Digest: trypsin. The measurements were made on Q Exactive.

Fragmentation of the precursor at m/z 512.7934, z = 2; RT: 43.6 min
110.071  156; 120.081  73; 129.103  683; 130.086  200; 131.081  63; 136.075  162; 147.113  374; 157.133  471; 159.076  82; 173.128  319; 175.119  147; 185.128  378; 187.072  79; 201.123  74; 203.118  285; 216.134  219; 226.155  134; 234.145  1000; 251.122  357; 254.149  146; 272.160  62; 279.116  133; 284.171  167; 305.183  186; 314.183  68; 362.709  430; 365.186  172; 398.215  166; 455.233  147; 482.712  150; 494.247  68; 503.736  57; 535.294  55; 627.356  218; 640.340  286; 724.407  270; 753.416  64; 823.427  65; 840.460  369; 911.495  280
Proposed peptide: IASIEINHK - confident, 99%
Modified residues: none
Monoisotopic mass: 1023.5713 Da
Mass error: +0.9 ppm
Share of listed intensity explained: 43%
Neutral mass: 1023.572 Da
Residues whose order the peaks leave open: E5-I6
Peaks accounted for:
| m/z | ion |
|---|---|
| 110.071 | imm. H |
| 129.103 | y1-H2O |
| 130.086 | y1-NH3 |
| 147.113 | y1 |
| 157.133 | a2 |
| 185.128 | b2 |
| 254.149 | b3-H2O |
| 272.160 | b3 |
| 284.171 | y2 |
| 398.215 | y3 |
| 640.340 | y5 |
| 823.427 | y7-NH3 |
| 840.460 | y7 |
| 911.495 | y8 |